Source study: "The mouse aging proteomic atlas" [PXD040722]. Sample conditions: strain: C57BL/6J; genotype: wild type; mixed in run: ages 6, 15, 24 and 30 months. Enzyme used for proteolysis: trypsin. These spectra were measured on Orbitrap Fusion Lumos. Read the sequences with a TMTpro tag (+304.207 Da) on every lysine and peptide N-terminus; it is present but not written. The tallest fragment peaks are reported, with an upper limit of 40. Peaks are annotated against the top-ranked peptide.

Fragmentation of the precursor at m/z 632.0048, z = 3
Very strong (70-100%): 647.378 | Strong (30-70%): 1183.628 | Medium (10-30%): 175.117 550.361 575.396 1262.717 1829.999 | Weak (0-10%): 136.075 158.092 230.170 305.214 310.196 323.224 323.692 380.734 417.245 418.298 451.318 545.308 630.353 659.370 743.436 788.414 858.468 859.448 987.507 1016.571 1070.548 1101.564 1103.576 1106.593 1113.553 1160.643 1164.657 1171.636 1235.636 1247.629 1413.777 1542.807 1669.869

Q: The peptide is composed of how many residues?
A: Peptide length = 13 residues.

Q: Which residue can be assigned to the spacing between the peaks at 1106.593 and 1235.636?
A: Delta = 129.043; match: glutamate (E) (residue mass 129.043).

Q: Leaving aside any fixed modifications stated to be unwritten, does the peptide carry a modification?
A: Yes. Modification entry: deamidation on N3 and oxidation on M5.

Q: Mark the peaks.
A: 175.117 (y1 +R), 417.245 (y3 +EL), 659.370 (y5 +IE), 788.414 (y6 +E), 859.448 (y7 +A), 987.507 (y8 +Q), 1247.629 (y10 +LM[+15.9949]), 647.378 (b3 +RAN[+0.9840]), 380.734 (b4++ +L), 1106.593 (b7 +M[+15.9949]QA), 1235.636 (b8 +E), 158.092 (y1-NH3), 1070.548 (y9-CH4SO), 1183.628 (y10-CH4SO), 630.353 (b3-NH3), 743.436 (b4-NH3), 1171.636 (b8-CH4SO), 1542.807 (b11-CH4SO), 305.214 (cleaved tag)

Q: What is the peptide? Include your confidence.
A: RAN[+0.9840]LM[+15.9949]QAEIEELR
Reliability: near certain, 98%

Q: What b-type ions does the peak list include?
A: b3, b4, b7 and b8.